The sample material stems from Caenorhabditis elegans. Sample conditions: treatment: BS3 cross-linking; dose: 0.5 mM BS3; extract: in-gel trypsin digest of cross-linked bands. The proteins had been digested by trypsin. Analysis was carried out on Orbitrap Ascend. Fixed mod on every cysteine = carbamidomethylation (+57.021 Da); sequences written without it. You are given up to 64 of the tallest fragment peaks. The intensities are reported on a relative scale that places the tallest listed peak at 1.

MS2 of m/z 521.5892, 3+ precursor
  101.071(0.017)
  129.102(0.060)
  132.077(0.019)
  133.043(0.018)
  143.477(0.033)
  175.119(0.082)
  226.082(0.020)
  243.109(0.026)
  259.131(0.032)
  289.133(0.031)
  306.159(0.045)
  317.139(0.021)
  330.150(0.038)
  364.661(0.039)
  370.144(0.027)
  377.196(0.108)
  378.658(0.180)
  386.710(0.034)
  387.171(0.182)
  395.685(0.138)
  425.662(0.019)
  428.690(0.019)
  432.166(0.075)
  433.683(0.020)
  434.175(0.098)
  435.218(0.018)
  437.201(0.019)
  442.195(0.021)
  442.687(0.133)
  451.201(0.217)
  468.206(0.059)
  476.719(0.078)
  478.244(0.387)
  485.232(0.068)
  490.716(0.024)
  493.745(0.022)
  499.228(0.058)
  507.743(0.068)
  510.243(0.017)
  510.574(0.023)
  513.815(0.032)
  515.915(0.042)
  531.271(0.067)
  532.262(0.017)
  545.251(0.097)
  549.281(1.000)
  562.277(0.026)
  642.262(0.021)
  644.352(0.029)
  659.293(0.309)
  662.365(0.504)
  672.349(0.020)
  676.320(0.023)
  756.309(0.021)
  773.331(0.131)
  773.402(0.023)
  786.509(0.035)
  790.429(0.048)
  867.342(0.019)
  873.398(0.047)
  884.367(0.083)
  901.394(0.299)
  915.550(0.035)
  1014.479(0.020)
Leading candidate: CRDLNNQLATAMR
Est. probability: 0.99
Close rivals: none
Mods: only the fixed ones; Precursor mass error: +0.3 ppm; Cleavages seen: 11 of 12; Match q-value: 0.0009; Taxon: Caenorhabditis elegans; Measured neutral mass: 1561.746 Da; Stretches of unproven order: C1-R2
Peaks accounted for: 549.281 is y5 | 662.365 is y6 | 478.244 is y4 | 659.293 is b5 | 901.394 is b7 | 451.201 is b7++ | 387.171 is b6++ | 378.658 is b6-NH3++ | 442.687 is b7-NH3++ | 773.331 is b6 | 377.196 is y3 | 545.251 is b4 | 884.367 is b7-NH3 | 175.119 is y1 | 432.166 is b3 | 507.743 is b8++ | 531.271 is y5-H2O | 499.228 is b8-NH3++ | 790.429 is y7 | 873.398 is a7 | 306.159 is y2 | 515.915 is parent-NH3+++ | 330.150 is b5++ | 386.710 is y7-H2O++ | 289.133 is y2-NH3 | 644.352 is y6-H2O | 243.109 is int NQ | 773.402 is y7-NH3 | 442.195 is b7-H2O++ | 756.309 is b6-NH3 | 642.262 is b5-NH3 | 317.139 is b2 | 1014.479 is b8 | 133.043 is a1 | 101.071 is immonium Q